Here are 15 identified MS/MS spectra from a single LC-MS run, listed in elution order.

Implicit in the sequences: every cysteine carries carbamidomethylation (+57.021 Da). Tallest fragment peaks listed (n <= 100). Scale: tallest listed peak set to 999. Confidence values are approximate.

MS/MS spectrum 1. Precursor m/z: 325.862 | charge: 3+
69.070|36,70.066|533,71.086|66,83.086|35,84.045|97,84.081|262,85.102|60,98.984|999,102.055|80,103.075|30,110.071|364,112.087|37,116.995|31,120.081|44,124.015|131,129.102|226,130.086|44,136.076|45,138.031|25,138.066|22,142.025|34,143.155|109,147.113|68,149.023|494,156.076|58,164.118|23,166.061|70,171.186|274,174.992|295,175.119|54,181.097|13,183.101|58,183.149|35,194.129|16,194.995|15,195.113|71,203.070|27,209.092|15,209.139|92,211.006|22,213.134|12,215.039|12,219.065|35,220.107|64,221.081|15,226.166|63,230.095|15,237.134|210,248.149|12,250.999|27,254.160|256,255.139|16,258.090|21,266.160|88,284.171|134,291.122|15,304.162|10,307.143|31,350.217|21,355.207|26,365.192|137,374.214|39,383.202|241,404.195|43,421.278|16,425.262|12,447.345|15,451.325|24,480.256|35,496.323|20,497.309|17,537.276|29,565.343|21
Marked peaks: 147.113 y1 | 284.171 y2 | 496.323 y4 | 254.160 b2 | 383.202 b3 | 480.256 b4 | 129.102 y1-H2O | 130.086 y1-NH3 | 266.160 y2-H2O | 237.134 b2-NH3 | 365.192 b3-H2O | 183.101 b3-H2O 2+ | 226.166 a2 | 355.207 a3 | 350.217 internal IVH | 70.066 P immonium | 84.045 E-H2O immonium | 84.081 K-NH3 immonium | 102.055 E immonium | 110.071 H immonium | 112.087 R-NH3 immonium
Possible identities:
- RPEPIVHK [probable]
Chemical formula: C44H74N14O11 | Order not fixed by the main ion series: R1-P2, I5-V6

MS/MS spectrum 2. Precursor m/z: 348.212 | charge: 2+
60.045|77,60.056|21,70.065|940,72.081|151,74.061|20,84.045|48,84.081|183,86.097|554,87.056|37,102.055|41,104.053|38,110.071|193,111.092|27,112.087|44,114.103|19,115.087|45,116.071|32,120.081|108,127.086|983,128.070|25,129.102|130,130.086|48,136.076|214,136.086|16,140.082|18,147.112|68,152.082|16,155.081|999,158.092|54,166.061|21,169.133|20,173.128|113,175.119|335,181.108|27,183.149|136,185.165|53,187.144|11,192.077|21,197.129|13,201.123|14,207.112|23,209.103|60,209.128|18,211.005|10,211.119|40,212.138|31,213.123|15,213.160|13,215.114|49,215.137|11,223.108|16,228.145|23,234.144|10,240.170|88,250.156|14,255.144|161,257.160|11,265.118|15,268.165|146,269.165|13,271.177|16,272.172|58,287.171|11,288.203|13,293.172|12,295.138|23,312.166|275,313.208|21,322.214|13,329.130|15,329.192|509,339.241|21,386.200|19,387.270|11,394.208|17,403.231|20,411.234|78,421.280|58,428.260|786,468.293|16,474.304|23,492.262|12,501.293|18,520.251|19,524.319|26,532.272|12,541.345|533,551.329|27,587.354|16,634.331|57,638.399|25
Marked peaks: 175.119 y1 | 272.172 y2 | 329.192 y3 | 428.260 y4 | 541.345 y5 | 271.177 y5 2+ | 638.399 y6 | 155.081 b2 | 268.165 b3 | 158.092 y1-NH3 | 255.144 y2-NH3 | 312.166 y3-NH3 | 411.234 y4-NH3 | 524.319 y5-NH3 | 250.156 b3-H2O | 127.086 a2 | 240.170 a3 | 185.165 internal LV-CO | 213.160 internal LV | 70.065 P immonium | 72.081 V immonium | 86.097 L/I immonium | 112.087 R-NH3 immonium
Possible identities:
- GPLVGPR [confident]
Chemical formula: C31H54N10O8 | Order not fixed by the main ion series: none

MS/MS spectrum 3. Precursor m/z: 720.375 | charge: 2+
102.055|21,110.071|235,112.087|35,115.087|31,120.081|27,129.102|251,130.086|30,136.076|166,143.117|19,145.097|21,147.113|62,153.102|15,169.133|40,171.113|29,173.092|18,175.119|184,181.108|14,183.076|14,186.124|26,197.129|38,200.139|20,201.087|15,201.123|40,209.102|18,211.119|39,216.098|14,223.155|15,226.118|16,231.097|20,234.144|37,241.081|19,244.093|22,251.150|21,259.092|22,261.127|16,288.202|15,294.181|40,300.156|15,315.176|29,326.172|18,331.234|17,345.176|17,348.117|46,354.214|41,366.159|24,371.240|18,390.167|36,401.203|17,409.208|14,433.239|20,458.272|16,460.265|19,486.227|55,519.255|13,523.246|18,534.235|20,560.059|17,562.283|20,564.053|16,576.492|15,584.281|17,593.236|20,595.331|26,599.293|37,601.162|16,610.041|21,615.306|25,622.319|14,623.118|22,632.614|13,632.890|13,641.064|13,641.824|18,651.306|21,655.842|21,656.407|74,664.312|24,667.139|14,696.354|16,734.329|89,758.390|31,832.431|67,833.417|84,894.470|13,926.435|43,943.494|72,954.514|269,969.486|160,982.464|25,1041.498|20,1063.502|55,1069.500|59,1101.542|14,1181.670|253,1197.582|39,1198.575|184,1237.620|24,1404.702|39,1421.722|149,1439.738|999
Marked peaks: 175.119 y1 | 371.240 y3 | 458.272 y4 | 595.331 y5 | 758.390 y6 | 954.514 y8 | 1181.670 y10 | 655.842 y11 2+ | 259.092 b2 | 486.227 b4 | 982.464 b8 | 1069.500 b9 | 354.214 y3-NH3 | 241.081 b2-H2O | 102.055 a1 | 231.097 a2 | 1439.738 parent | 584.281 internal PVYHS | 110.071 H immonium | 112.087 R-NH3 immonium | 136.076 Y immonium
Possible identities:
- EEARPVYHSPVR [confident]
Chemical formula: C63H98N20O19 | Order not fixed by the main ion series: A3-R4, P5-V6, P10-V11

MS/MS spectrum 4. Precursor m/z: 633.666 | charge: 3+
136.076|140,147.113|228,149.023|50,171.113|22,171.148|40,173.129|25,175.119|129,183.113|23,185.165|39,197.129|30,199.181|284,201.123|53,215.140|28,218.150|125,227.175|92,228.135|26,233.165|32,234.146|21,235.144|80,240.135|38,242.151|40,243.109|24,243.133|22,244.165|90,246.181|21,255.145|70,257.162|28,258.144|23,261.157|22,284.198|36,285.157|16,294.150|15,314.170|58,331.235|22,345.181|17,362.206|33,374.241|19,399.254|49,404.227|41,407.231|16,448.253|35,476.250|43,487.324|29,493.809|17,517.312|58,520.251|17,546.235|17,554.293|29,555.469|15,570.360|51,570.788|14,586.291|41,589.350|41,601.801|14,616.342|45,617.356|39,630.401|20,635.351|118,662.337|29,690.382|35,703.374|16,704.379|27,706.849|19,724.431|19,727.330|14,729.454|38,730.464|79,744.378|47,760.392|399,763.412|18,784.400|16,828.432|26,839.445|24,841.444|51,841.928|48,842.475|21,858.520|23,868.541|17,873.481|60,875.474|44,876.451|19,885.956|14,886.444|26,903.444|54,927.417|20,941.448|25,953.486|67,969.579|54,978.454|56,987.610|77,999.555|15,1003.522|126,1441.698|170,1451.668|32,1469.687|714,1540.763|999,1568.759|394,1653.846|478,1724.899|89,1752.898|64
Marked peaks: 147.113 y1 | 218.150 y2 | 331.235 y3 | 487.324 y5 | 244.165 y5 2+ | 858.520 y9 | 546.235 b4 | 570.788 b9 2+ | 706.849 b12 2+ | 1469.687 b13 | 1568.759 b14 | 1752.898 b16 | 201.123 y2-NH3 | 875.474 y16-H2O 2+ | 927.417 b7-NH3 | 1451.668 b13-H2O | 1441.698 a13 | 1540.763 a14 | 1724.899 a16 | 243.109 internal QGG | 284.198 internal VIA
Possible identities:
- MREEQNRPVSQGGVIAK [confident]
Chemical formula: C78H135N27O26S | Order not fixed by the main ion series: M1-E4, Q5-P8, S10-G12

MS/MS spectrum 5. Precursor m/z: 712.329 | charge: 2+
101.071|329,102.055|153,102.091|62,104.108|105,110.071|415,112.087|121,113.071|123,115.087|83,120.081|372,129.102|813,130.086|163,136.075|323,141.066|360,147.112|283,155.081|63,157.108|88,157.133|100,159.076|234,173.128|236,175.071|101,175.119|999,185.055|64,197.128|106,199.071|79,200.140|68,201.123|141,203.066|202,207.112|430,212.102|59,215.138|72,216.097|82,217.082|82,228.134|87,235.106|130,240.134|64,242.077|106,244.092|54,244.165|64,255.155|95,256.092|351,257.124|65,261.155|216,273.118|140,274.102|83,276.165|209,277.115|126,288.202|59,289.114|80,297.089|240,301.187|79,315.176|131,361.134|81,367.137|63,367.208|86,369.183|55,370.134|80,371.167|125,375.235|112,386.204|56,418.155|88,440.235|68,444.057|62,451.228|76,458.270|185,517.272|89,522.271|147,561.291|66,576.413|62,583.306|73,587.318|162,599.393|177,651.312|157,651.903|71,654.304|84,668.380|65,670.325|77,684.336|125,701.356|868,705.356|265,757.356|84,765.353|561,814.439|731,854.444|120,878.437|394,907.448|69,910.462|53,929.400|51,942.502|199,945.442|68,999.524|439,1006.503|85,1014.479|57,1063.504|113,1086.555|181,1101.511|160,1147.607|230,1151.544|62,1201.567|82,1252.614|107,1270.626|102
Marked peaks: 175.119 y1 | 276.165 y2 | 375.235 y3 | 522.271 y4 | 651.312 y5 | 765.353 y6 | 878.437 y7 | 1006.503 y8 | 1063.504 y9 | 159.076 b2 | 274.102 b3 | 361.134 b4 | 418.155 b5 | 157.108 y1-H2O | 458.270 y4-CH4SO | 701.356 y6-CH4SO | 814.439 y7-CH4SO | 942.502 y8-CH4SO | 999.524 y9-CH4SO | 1086.555 y10-CH4SO | 141.066 b2-H2O | 256.092 b3-H2O | 273.118 internal SGQ | 386.204 internal SGQI | 101.071 Q immonium | 102.055 E immonium | 112.087 R-NH3 immonium
Possible identities:
- GTDSGQINEM[+15.9949]VTR [confident]
Chemical formula: C55H94N18O24S | Order not fixed by the main ion series: G1-T2

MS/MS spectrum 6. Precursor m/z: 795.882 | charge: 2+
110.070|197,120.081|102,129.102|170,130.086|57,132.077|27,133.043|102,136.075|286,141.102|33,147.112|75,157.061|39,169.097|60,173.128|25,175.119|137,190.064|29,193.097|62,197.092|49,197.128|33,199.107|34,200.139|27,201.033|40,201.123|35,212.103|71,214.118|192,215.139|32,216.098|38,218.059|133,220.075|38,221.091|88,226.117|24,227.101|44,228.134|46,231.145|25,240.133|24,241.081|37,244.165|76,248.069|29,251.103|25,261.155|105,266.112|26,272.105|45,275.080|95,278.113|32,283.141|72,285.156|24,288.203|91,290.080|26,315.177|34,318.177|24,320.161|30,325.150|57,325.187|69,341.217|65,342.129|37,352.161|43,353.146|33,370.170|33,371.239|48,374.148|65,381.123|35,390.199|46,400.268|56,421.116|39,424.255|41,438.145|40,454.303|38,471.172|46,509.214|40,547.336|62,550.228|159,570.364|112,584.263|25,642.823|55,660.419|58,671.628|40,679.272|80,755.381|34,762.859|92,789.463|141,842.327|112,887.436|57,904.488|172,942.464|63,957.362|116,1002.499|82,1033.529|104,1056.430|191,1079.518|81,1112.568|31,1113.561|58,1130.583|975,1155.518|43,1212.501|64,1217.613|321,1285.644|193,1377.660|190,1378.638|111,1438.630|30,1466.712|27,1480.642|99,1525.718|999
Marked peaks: 147.112 y1 | 244.165 y2 | 400.268 y3 | 547.336 y4 | 660.419 y5 | 789.463 y6 | 904.488 y7 | 1033.529 y8 | 1130.583 y9 | 1217.613 y10 | 1377.660 y11 | 214.118 b2 | 374.148 b3 | 129.102 y1-H2O | 130.086 y1-NH3 | 1112.568 y9-H2O | 1113.561 y9-NH3 | 197.092 b2-NH3 | 342.129 internal PED | 471.172 internal PEDE | 120.081 F immonium | 133.043 C(cam) immonium
Possible identities:
- VNCSPEDELFRPK [confident]
Chemical formula: C68H107N19O23S | Order not fixed by the main ion series: V1-N2
Likely co-fragmented peptide: GCYGVVDYECEGGK, 2+, precursor 796.82. Ions: 218.059 b2 | 261.155 y3 | 381.123 b3 | 390.199 y4 | 438.145 b4 | 550.228 y5 | 679.272 y6 | 957.362 y8 | 1056.430 y9

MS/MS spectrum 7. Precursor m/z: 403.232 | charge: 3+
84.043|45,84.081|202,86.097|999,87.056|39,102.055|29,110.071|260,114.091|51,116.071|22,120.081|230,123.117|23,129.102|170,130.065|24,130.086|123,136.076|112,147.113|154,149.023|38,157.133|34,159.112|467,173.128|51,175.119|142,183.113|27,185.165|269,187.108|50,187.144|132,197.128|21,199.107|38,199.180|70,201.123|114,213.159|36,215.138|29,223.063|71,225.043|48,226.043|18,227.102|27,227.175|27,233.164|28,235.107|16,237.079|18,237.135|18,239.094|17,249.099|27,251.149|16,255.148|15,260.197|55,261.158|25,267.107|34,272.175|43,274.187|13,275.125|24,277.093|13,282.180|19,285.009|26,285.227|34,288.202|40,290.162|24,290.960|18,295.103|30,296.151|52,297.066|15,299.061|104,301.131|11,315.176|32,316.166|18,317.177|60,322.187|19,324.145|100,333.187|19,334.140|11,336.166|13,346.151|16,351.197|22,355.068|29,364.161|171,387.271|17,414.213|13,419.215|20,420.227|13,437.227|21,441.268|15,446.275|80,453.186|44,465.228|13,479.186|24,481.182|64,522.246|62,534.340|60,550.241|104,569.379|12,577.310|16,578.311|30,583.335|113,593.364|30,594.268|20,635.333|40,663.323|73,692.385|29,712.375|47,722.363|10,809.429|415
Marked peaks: 147.113 y1 | 260.197 y2 | 446.275 y3 | 583.335 y4 | 712.375 y5 | 809.429 y6 | 213.159 b2 | 129.102 y1-H2O | 130.086 y1-NH3 | 282.180 b3-H2O | 185.165 a2 | 346.151 internal PEH-H2O | 364.161 internal PEH | 437.227 internal HWL | 453.186 internal EHW | 550.241 internal PEHW | 663.323 internal PEHWL | 84.081 K-NH3 immonium | 86.097 L/I immonium | 102.055 E immonium | 110.071 H immonium
Possible identities:
- VLSVPEHWLK [confident]
Chemical formula: C58H90N14O14 | Order not fixed by the main ion series: V1-L2, S3-V4

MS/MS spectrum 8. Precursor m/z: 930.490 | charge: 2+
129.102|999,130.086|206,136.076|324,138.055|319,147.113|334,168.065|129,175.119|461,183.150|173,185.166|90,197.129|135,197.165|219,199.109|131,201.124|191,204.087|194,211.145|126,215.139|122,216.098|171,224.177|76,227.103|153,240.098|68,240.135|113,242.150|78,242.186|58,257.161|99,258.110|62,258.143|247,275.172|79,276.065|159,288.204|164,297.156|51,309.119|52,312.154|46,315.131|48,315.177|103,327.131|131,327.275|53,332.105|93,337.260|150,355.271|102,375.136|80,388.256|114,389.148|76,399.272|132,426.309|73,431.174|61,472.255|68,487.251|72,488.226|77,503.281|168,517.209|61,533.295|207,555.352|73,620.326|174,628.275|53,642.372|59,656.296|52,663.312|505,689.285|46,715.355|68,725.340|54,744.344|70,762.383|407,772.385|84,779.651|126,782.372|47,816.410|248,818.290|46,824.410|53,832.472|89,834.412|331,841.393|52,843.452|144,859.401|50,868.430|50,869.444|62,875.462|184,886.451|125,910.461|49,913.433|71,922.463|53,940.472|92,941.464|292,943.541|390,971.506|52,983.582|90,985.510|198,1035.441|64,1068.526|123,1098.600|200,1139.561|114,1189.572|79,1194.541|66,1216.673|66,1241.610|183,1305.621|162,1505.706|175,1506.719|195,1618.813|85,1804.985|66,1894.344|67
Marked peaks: 147.113 y1 | 275.172 y2 | 388.256 y3 | 503.281 y4 | 663.312 y5 | 762.383 y6 | 875.462 y7 | 1305.621 y11 | 1505.706 y13 | 1618.813 y14 | 242.186 b2 | 355.271 b3 | 426.309 b4 | 555.352 b5 | 886.451 b8 | 985.510 b9 | 1098.600 b10 | 129.102 y1-H2O | 130.086 y1-NH3 | 257.161 y2-H2O | 258.143 y2-NH3 | 744.344 y13-H2O 2+ | 224.177 b2-H2O | 337.260 b3-H2O | 868.430 b8-H2O | 327.275 a3 | 240.098 internal AEG-H2O | 258.110 internal AEG | 332.105 internal GCN | 375.136 internal VCD | 389.148 internal CDL | 431.174 internal GCNV | 517.209 internal CDLQ | 1506.719 y13 13C
Possible identities:
- KLIAEGCNVLVCDLQK [confident]
Chemical formula: C79H138N22O25S2 | Order not fixed by the main ion series: K1-L2, G6-N8

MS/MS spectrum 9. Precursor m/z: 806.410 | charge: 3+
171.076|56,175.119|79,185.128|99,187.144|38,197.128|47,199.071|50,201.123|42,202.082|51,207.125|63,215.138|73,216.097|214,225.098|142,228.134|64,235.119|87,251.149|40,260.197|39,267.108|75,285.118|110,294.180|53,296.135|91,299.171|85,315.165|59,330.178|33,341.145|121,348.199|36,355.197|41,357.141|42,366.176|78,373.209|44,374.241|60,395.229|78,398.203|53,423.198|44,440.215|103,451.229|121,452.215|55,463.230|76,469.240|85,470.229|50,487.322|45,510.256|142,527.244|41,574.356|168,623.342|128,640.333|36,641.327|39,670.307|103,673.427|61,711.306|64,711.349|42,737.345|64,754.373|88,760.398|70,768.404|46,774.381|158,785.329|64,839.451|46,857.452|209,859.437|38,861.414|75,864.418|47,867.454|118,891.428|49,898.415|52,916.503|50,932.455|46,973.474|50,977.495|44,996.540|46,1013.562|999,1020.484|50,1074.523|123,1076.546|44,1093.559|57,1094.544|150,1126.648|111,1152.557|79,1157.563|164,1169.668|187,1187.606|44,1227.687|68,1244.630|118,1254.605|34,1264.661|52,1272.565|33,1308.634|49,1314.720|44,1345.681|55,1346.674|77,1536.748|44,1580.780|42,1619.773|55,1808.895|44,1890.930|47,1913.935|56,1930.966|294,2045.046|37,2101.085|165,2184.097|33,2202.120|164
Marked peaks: 294.180 y2 | 395.229 y3 | 510.256 y4 | 623.342 y5 | 760.398 y6 | 857.452 y7 | 1930.966 y16 | 2101.085 y18 | 2202.120 y19 | 216.097 b2 | 1913.935 y16-NH3 | 2184.097 y19-H2O | 199.071 b2-NH3 | 357.141 b4-NH3 | 469.240 b5-H2O | 470.229 b5-NH3 | 1890.930 b17-NH3 | 366.176 internal HID | 373.209 internal TGIT | 463.230 internal PHID | 711.349 internal PHIDTF
Possible identities:
- TNTGITIIRDETMNPHIDTFK [probable]
Chemical formula: C104H169N29O35S | Order not fixed by the main ion series: T1-N2, G4-I5, T6-N14, F20-K21
Likely co-fragmented peptide: ALNSTLPNEVSLNIK, 2+, precursor 806.95. Ions: 185.128 b2 | 260.197 y2 | 299.171 b3 | 374.241 y3 | 487.322 y4 | 574.356 y5 | 673.427 y6 | 916.503 y8 | 1013.562 y9 | 1126.648 y10 | 1227.687 y11 | 1314.720 y12

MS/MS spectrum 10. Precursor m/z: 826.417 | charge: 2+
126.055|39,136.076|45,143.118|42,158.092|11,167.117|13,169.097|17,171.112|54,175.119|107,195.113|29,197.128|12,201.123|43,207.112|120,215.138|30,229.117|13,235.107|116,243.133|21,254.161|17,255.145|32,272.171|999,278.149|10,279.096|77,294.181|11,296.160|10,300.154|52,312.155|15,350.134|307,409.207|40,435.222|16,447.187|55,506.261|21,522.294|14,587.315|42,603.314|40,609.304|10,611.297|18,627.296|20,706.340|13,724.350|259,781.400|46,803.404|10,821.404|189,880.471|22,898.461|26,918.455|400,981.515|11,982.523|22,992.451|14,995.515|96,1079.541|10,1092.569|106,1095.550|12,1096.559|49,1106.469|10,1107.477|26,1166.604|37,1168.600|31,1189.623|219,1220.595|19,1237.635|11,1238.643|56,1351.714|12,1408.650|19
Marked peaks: 175.119 y1 | 272.171 y2 | 587.315 y5 | 898.461 y8 | 995.515 y9 | 1092.569 y10 | 1189.623 y11 | 235.107 b2 | 350.134 b3 | 158.092 y1-NH3 | 254.161 y2-H2O | 255.145 y2-NH3 | 207.112 a2 | 167.117 internal PP-CO | 195.113 internal PP | 197.128 internal PV | 201.123 internal IS | 229.117 internal DI | 279.096 internal YD | 294.181 internal PPV | 312.155 internal PVD | 409.207 internal PPVD | 506.261 internal PPPVD | 522.294 internal PPVDI | 603.314 internal PPPPVD | 627.296 internal PVDISD | 136.076 Y immonium
Possible identities:
- AYDIPPPPVDISDPR [confident]
Chemical formula: C75H114N18O24 | Order not fixed by the main ion series: A1-Y2, P8-D10, I11-D13

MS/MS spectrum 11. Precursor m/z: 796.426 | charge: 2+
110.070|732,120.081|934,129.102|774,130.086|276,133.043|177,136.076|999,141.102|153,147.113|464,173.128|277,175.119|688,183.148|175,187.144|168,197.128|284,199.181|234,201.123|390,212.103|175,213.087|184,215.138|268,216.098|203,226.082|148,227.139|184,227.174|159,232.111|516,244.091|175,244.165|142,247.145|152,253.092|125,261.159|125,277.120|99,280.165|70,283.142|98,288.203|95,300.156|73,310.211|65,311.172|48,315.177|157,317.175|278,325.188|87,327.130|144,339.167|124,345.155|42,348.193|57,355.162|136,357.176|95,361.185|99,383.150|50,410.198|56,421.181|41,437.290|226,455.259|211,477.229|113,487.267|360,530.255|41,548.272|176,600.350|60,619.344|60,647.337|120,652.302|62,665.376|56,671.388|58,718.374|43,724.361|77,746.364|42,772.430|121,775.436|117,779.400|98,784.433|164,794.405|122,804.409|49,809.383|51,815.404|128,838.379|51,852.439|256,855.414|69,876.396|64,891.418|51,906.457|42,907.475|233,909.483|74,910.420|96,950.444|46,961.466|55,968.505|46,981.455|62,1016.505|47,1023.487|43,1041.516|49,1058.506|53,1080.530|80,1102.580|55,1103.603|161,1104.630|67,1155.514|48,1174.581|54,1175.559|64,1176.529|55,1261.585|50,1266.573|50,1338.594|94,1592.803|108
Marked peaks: 147.113 y1 | 477.229 y5 | 548.272 y6 | 647.337 y7 | 794.405 y8 | 907.475 y9 | 1103.603 y11 | 247.145 b2 | 361.185 b3 | 129.102 y1-H2O | 130.086 y1-NH3 | 530.255 y6-H2O | 120.081 F immonium
Possible identities:
- VFNQPVLFVAASDGK [confident]
Chemical formula: C74H114N18O21 | Order not fixed by the main ion series: V1-F2, P5-V6, A11-G14

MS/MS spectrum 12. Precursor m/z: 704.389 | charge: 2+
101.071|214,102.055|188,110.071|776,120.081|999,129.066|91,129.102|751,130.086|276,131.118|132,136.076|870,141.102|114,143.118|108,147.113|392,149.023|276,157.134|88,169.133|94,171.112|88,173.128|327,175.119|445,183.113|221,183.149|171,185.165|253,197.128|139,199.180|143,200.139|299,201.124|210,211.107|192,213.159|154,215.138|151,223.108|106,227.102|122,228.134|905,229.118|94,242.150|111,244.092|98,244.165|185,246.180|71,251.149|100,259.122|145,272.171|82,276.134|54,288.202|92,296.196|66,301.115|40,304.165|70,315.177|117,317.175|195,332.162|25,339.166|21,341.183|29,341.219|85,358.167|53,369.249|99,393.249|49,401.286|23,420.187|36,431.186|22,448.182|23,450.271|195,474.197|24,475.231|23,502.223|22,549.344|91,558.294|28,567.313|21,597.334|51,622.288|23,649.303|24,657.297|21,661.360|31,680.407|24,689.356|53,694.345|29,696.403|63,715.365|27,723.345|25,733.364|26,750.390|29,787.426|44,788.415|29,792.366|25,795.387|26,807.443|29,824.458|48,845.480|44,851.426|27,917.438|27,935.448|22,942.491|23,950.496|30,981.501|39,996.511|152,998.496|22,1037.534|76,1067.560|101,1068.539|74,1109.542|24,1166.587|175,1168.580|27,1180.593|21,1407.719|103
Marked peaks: 147.113 y1 | 246.180 y2 | 393.249 y3 | 450.271 y4 | 549.344 y5 | 696.403 y6 | 824.458 y7 | 996.511 y9 | 1067.560 y10 | 228.134 b2 | 341.219 b3 | 129.102 y1-H2O | 130.086 y1-NH3 | 807.443 y7-NH3 | 211.107 b2-NH3 | 694.345 b7-H2O | 998.496 b10-NH3 | 200.139 a2 | 242.150 internal IAG | 244.092 internal AGD | 301.115 internal GDQ | 304.165 internal FVG | 448.182 internal GDQF | 101.071 Q immonium | 120.081 F immonium
Possible identities:
- INIAGDQFVGFVK [probable]
Chemical formula: C66H102N16O18 | Order not fixed by the main ion series: I1-N2, G5-D6

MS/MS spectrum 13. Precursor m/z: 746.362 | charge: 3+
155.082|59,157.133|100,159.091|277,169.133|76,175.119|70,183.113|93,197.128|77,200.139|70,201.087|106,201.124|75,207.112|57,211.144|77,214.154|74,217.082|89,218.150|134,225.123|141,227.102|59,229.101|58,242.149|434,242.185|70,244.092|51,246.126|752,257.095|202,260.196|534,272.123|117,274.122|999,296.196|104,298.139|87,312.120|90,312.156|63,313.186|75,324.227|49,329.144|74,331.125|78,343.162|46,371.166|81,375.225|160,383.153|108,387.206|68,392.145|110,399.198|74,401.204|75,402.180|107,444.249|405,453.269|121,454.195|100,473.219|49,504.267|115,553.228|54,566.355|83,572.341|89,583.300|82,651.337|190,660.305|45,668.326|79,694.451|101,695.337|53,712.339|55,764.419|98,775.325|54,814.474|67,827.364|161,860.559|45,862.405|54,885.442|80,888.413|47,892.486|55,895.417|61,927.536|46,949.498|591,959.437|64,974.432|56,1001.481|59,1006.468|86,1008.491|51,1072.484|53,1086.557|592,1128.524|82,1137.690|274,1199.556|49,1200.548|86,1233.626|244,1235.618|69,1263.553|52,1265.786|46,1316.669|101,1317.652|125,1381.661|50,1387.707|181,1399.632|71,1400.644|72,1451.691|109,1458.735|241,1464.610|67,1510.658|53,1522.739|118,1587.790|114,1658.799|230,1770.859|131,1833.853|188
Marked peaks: 260.196 y2 | 375.225 y3 | 504.267 y4 | 651.337 y5 | 764.419 y6 | 892.486 y7 | 949.498 y8 | 1086.557 y9 | 1233.626 y10 | 1451.691 y12 | 1522.739 y13 | 274.122 b2 | 387.206 b3 | 242.185 y2-H2O | 1316.669 y11-CH4SO | 1387.707 y12-CH4SO | 1458.735 y13-CH4SO | 1587.790 y14-CH4SO | 1833.853 y16-NH3 | 246.126 a2 | 272.123 internal AEA | 313.186 internal IQA | 329.144 internal QAE | 343.162 internal AEAA | 392.145 internal FED | 402.180 internal CIQ | 473.219 internal CIQA
Possible identities:
- ICIQAEAAM[+15.9949]FHGQLFEDLK [confident]
Chemical formula: C99H153N25O30S2 | Order not fixed by the main ion series: I1-C2, Q4-E6, A8-M9, L18-K19

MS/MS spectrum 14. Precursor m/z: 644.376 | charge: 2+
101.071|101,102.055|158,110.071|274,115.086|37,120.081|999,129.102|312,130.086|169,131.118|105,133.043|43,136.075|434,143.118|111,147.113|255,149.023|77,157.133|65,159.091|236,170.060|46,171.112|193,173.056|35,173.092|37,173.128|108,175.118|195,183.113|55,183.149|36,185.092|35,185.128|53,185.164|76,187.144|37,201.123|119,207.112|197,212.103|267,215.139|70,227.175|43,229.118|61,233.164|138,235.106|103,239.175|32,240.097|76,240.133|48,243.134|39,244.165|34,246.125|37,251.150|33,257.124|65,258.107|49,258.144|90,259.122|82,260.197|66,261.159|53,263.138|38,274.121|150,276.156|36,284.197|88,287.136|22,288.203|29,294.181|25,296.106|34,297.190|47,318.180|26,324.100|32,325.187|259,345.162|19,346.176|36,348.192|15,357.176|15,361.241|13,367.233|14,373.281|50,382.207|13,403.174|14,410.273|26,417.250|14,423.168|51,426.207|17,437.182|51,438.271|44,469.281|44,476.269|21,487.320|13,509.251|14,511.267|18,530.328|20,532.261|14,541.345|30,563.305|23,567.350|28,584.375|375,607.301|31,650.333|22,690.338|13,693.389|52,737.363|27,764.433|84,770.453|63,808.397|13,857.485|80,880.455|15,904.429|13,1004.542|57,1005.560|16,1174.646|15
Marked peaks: 147.113 y1 | 260.197 y2 | 373.281 y3 | 487.320 y4 | 584.375 y5 | 770.453 y6 | 857.485 y7 | 1004.542 y8 | 1174.646 y10 | 171.112 b2 | 284.197 b3 | 129.102 y1-H2O | 130.086 y1-NH3 | 567.350 y5-NH3 | 143.118 a2 | 318.180 internal GLF | 325.187 internal PNI | 348.192 internal LFS | 438.271 internal PNIL | 511.267 internal WPNI | 120.081 F immonium | 159.091 W immonium
Possible identities:
- IGLFSWPNILK [confident]
Chemical formula: C64H98N14O14 | Order not fixed by the main ion series: none

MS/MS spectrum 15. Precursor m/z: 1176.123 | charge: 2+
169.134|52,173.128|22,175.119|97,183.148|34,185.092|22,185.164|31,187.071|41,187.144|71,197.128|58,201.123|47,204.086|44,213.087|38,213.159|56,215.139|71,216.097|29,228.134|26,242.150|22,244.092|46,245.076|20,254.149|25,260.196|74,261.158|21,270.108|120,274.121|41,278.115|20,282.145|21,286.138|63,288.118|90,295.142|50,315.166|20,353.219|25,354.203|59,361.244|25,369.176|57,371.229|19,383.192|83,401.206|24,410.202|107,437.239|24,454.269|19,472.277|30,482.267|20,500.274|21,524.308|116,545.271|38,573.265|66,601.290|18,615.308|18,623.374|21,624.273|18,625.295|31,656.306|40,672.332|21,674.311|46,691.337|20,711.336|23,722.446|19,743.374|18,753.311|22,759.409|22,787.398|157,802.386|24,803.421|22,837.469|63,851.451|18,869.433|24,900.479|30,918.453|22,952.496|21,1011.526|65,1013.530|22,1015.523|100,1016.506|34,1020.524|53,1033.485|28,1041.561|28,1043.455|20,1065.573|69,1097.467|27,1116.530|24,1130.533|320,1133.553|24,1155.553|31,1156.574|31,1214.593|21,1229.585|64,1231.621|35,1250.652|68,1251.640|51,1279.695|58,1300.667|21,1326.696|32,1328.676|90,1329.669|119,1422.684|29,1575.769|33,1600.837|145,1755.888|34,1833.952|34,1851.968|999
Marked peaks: 260.196 y2 | 361.244 y3 | 524.308 y4 | 623.374 y5 | 722.446 y6 | 837.469 y7 | 952.496 y8 | 1065.573 y9 | 1279.695 y11 | 1851.968 y16 | 286.138 b3 | 500.274 b5 | 1833.952 y16-H2O | 369.176 b4-H2O | 1155.553 b11-H2O | 472.277 a5 | 270.108 internal GET-H2O | 282.145 internal PPS | 288.118 internal GET | 410.202 internal PPSQ | 573.265 internal PPSQY | 674.311 internal PPSQYT
Possible identities:
- VGETLPPSQYTILDDVVYTIK [confident]
Chemical formula: C108H171N23O35 | Order not fixed by the main ion series: V1-E3, T4-L5, P6-Y10, T11-I12, I20-K21

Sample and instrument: Species sampled: Schistosoma mansoni. Recorded for this sample: material: male posterior third (back end); time: adult, 45 days after mouse infection; sex: male. The enzyme used for digestion was trypsin.